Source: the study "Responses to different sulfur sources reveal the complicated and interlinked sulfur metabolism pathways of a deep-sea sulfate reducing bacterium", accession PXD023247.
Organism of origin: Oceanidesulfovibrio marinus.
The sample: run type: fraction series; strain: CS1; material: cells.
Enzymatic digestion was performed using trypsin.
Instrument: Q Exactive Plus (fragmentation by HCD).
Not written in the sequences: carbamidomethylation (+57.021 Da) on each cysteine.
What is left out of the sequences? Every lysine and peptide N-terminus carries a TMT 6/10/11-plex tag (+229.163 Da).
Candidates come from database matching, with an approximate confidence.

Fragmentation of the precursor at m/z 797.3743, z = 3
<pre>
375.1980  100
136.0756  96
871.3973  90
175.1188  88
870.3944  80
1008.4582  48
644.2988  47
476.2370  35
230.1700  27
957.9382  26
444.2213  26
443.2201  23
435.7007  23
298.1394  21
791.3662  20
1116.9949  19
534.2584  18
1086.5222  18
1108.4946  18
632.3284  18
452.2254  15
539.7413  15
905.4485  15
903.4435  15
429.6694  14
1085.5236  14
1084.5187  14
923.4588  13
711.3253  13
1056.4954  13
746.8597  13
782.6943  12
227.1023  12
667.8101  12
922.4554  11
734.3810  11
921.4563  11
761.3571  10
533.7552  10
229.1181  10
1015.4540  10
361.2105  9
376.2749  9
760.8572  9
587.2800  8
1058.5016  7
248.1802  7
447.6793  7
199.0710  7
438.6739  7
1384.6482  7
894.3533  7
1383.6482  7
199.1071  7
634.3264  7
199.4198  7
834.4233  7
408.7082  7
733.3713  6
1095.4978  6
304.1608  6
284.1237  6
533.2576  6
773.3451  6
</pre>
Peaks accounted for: 175.1188 [y1 +R], 304.1608 [y2 +E], 375.1980 [y3 +A], 587.2800 [y5 +PD], 644.2988 [y6 +G], 773.3451 [y7 +E], 870.3944 [y8 +P], 435.7007 [y8²⁺], 1056.4954 [y10 +SV], 957.9382 [y18²⁺], 1015.4540 [y19²⁺ +D], 361.2105 [b1 +M], 476.2370 [b2 +D], 533.2576 [b3 +G], 632.3284 [b4 +V], 733.3713 [b5 +T], 834.4233 [b6 +T], 921.4563 [b7 +S], 1084.5187 [b8 +Y], 903.4435 [b7-H2O], 791.3662 [p-H2O³⁺], 199.1071 [int PE-CO], 227.1023 [int PE], 284.1237 [int PEG], 136.0756 [imm(Y)], 230.1700 [intact tag], 922.4554 [b7 13C], 923.4588 [b7 13C2], 1085.5236 [b8 13C], 1086.5222 [b8 13C2]
Proposed peptide: MDGVTTSYVESVPEGPDAER with a sodium ion in place of a proton (+21.982 Da); the site is not settled 0.90
From protein: BMP family ABC transporter substrate-binding protein (DQK91_01575, A0A6P1ZQ49)